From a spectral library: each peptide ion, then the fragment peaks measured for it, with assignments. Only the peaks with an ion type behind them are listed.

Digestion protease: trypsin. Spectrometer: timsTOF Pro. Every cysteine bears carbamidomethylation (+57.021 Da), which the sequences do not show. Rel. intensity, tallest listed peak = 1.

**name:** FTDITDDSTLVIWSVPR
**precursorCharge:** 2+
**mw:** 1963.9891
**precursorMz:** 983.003
[644.351,1.00] "y5", [757.433,0.69] "y6", [856.508,0.27] "y7", [364.151,0.25] "b3", [449.241,0.18] "a4"
[458.269,0.14] "y4", [996.410,0.13] "b9", [371.239,0.13] "y3", [1157.671,0.12] "y10", [1208.579,0.09] "b11"
[332.108,0.08] "TDD internal", [969.596,0.06] "y8", [477.235,0.06] "b4", [1321.645,0.05] "b12", [560.275,0.05] "b5-H2O"
[255.144,0.04] "y2-NH3", [272.168,0.04] "y2", [693.309,0.04] "b6"
Reliability: 99%

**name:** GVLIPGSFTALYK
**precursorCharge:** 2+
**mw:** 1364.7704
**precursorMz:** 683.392
[983.518,1.00] "y9", [270.180,0.12] "b3", [561.261,0.07] "PGSFTA internal", [742.411,0.05] "y6", [494.298,0.03] "y4"
[595.346,0.03] "y5", [1096.611,0.03] "y10", [490.225,0.02] "PGSFT internal", [383.262,0.02] "b4", [355.268,0.02] "a4"
[548.796,0.02] "y10^2", [965.505,0.01] "y9-H2O", [829.442,0.01] "y7", [886.462,0.01] "y8"
Reliability: 99%